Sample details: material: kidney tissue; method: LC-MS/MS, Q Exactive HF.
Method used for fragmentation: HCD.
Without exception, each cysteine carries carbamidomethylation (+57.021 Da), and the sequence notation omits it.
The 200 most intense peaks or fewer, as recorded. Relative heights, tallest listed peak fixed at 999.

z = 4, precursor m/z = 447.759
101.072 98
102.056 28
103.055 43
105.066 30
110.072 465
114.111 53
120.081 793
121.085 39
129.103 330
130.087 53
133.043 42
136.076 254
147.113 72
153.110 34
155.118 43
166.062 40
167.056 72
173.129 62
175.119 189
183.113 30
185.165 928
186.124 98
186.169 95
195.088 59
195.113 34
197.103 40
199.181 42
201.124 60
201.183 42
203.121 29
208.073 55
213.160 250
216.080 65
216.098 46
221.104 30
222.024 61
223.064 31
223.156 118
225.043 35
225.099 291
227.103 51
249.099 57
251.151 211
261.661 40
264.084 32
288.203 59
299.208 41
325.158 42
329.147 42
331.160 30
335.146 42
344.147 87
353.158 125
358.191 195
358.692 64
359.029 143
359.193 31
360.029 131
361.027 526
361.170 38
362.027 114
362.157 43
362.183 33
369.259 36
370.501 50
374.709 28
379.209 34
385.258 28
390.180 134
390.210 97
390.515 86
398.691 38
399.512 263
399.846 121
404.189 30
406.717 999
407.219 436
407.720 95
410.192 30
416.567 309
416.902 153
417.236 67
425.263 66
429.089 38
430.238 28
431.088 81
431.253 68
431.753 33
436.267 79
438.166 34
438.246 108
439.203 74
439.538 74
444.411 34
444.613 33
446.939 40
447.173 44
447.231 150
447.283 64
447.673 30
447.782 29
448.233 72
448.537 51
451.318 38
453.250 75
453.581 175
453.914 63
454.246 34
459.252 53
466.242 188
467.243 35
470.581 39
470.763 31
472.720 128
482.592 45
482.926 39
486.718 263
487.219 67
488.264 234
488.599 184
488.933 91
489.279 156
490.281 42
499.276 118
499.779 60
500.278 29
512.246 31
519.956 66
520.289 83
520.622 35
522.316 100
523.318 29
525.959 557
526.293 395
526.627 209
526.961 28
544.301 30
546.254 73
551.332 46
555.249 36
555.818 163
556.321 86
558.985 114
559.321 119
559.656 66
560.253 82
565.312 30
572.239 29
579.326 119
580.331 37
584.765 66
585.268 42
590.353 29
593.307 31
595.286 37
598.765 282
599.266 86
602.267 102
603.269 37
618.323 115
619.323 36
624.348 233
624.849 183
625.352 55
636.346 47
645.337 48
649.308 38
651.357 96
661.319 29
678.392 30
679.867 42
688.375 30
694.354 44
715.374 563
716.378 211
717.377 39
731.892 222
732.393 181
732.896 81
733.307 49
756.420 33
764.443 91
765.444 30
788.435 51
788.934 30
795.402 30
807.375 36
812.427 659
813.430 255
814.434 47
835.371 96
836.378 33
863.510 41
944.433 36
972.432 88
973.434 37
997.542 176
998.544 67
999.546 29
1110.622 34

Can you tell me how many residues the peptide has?
16 residues.

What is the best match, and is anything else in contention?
{"IVLSQHLGKPPEVTNR": 0.99}

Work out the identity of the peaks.
101.072 imm. Q, 102.056 imm. E, 110.072 imm. H, 173.129 internal-LS-CO, 175.119 y1, 183.113 internal-LS-H2O, 185.165 a2, 186.124 internal-GK, 186.169 a2 isotope, 195.113 internal-PP, 201.124 internal-LS, 213.160 b2, 216.098 internal-SQ, 223.156 internal-HL-CO, 227.103 internal-PE, 251.151 internal-HL, 299.208 internal-LGK, 335.146 internal-SQH-H2O, 353.158 internal-SQH, 358.191 y6 2+, 358.692 y6 2+ isotope, 359.193 y6 2+ 2nd isotope, 379.209 internal-QHL, 390.210 y3, 406.717 y7 2+, 407.219 y7 2+ isotope, 407.720 y7 2+ 2nd isotope, 416.567 y11 3+, 416.902 y11 3+ isotope, 417.236 y11 3+ 2nd isotope, 436.267 internal-HLGK, 459.252 y12 3+, 466.242 internal-LSQH, 467.243 internal-LSQH isotope, 470.763 y8 2+, 488.264 y13 3+, 488.599 y13 3+ isotope, 488.933 y13 3+ 2nd isotope, 489.279 y4, 490.281 y4 isotope, 499.276 y9 2+, 499.779 y9 2+ isotope, 500.278 y9 2+ 2nd isotope, 525.959 y14 3+, 526.293 y14 3+ isotope, 526.627 y14 3+ 2nd isotope, 526.961 y14 3+ 3rd isotope, 555.818 y10 2+, 556.321 y10 2+ isotope, 558.985 y15 3+, 559.321 y15 3+ isotope, 559.656 y15 3+ 2nd isotope, 618.323 y5, 619.323 y5 isotope, 624.348 y11 2+, 624.849 y11 2+ isotope, 625.352 y11 2+ 2nd isotope, 678.392 b6, 679.867 y12-NH3 2+, 688.375 y12 2+, 715.374 y6, 716.378 y6 isotope, 717.377 y6 2nd isotope, 731.892 y13 2+, 732.393 y13 2+ isotope, 732.896 y13 2+ 2nd isotope, 788.435 y14 2+, 788.934 y14 2+ isotope, 795.402 y7-NH3, 812.427 y7, 813.430 y7 isotope, 814.434 y7 2nd isotope, 997.542 y9, 998.544 y9 isotope, 999.546 y9 2nd isotope, 1110.622 y10

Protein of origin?
Coatomer subunit epsilon (COPE, O14579), residues 257 to 272.

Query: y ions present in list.
y1, y3, y4, y5, y6, y7, y8, y9, y10, y11, y12, y13, y14 and y15.